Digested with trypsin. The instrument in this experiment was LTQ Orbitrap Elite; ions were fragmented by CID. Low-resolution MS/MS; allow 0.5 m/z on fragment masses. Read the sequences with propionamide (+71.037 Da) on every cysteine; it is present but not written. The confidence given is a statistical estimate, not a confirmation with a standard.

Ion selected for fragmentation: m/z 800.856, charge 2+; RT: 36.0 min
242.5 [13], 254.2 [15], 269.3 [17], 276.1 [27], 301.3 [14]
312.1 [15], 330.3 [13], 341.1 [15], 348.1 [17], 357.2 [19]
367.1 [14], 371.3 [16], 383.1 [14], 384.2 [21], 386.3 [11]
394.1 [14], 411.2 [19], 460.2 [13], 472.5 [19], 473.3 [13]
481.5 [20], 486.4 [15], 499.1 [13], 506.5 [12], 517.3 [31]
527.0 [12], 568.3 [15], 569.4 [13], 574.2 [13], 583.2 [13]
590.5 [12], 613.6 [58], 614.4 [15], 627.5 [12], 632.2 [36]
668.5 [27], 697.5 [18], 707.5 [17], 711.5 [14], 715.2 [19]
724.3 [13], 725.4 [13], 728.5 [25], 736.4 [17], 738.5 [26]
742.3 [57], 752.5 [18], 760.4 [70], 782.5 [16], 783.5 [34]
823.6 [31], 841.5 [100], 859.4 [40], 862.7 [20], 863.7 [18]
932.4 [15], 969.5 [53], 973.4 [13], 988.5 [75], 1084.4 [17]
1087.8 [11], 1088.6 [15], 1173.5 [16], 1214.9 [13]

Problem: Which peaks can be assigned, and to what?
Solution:
m/z 460.2: y(4)
m/z 517.3: y(5) +G
m/z 632.2: y(6) +D
m/z 760.4: y(7) +Q
m/z 859.4: y(8) +V
m/z 988.5: y(9) +E
m/z 613.6: b(6)
m/z 841.5: b(8) +EV
m/z 969.5: b(9) +Q
m/z 1084.4: b(10) +D
m/z 724.3: b(7)-H2O
m/z 823.6: b(8)-H2O
m/z 486.4: a(5)
m/z 614.4: b(6) iso1

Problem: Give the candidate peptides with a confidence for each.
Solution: ALAEEVEVQDGPNDD
Certainty: firm, 99%
Alternatives: none found